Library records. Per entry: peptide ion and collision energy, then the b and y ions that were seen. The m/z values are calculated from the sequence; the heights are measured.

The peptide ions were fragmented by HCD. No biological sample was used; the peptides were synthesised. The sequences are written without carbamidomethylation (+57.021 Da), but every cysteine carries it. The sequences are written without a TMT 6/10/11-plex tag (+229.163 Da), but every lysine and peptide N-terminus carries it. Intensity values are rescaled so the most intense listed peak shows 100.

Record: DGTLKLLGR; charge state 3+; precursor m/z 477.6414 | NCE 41
175.119=46 y1+
232.140=14 y2+
402.219=7 b2+
408.287=3 y5++
458.309=13 y4+
464.829=3 y6++
487.308=100 b5++
503.266=34 b3+
515.353=3 y7++
543.863=82 y8++
600.392=9 b7++
616.350=18 b4+

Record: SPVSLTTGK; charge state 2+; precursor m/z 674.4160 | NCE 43
317.202=100 b1+
318.200=8 y4++
376.276=38 y1+
414.255=5 b2+
433.297=45 y2+
513.323=25 b3+
534.345=43 y3+
600.355=39 b4+
635.393=39 y4+
713.440=12 b5+
748.477=15 y5+
814.487=11 b6+
835.509=27 y6+
915.535=2 b7+
934.577=5 y7+
972.556=2 b8+
1031.630=18 y8+

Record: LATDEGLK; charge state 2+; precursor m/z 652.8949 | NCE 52
343.254=100 b1+
376.276=50 y1+
414.291=38 b2+
446.253=1 y6++
489.360=7 y2+
515.339=8 b3+
546.381=12 y3+
630.366=29 b4+
675.424=6 y4+
759.409=7 b5+
790.451=1 y5+
816.430=2 b6+
891.498=1 y6+